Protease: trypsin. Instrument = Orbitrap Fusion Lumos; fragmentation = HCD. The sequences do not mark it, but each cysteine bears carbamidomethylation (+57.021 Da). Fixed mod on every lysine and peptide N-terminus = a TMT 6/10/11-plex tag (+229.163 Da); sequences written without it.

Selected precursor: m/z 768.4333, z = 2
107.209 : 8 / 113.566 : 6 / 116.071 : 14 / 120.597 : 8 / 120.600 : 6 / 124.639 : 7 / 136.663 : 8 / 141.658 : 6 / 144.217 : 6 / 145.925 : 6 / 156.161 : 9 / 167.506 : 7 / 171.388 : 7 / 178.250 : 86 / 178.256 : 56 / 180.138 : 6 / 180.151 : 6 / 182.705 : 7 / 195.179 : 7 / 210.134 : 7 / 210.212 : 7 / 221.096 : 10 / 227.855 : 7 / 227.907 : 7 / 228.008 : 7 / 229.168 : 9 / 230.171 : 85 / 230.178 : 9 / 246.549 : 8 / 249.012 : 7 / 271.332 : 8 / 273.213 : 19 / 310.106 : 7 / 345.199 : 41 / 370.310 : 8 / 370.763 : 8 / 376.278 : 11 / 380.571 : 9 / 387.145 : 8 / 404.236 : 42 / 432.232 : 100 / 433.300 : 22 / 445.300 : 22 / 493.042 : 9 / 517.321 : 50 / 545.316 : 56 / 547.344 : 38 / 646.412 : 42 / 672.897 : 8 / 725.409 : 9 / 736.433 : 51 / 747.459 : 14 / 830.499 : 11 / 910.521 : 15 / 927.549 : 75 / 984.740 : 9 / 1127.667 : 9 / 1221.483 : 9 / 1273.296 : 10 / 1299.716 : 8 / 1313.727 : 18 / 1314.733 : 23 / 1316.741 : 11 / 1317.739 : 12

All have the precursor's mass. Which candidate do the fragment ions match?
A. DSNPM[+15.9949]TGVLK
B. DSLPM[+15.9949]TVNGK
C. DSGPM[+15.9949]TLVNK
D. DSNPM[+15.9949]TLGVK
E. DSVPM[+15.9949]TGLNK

The peptide is DSLPM[+15.9949]TVNGK (B). Matched fragment ions of the b and y series: 3 for A, 8 for B, 3 for C, 3 for D and 3 for E.

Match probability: 0.99
Explained peaks: whole tag 230.171; b_1 345.199; y_1 376.278; a_2 404.236; b_2 432.232; y_2 433.300; a_3 517.321; b_3 545.316; y_3 547.344; y_4 646.412; b_5-CH4SO 725.409; precursor-CH4SO++ 736.433; y_5 747.459; y_6-CH4SO 830.499; y_7-CH4SO 927.549; y_9-CH4SO 1127.667